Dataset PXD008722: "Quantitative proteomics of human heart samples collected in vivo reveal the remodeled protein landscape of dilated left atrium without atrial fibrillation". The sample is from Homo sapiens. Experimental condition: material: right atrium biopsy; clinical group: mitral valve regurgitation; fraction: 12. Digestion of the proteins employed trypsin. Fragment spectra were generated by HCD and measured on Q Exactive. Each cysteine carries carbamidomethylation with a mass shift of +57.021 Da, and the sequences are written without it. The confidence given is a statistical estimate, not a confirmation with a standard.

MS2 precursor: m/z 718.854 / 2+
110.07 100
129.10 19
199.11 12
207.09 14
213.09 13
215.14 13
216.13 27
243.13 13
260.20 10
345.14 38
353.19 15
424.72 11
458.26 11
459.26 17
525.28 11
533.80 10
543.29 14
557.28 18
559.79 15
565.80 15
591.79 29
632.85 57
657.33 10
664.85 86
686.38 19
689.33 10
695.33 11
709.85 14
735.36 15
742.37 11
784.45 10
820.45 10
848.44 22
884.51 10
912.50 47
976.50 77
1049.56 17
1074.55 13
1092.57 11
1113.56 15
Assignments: 110.07 immonium H; 345.14 y3; 709.85 prec-18^2; 1074.55 b10-18; 243.13 b2; 215.14 a2; 695.33 b6; 742.37 y7; 1092.57 b10
Call: ELIDHSPKATPDN (very likely)
Chemical formula: C61H97N17O23 | Calculated monoisotopic mass: 1435.6943 Da | Backbone bonds with an ion: 3 of 12 | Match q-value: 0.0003 | From protein: NADH dehydrogenase [ubiquinone] 1 beta subcomplex subunit 5, mitochondrial (NDUFB5, O43674) | Position in protein: 177-189 | Organism: Homo sapiens | Order not fixed by the main ion series: E1-L2, I3-S6, P7-T10, P11-N13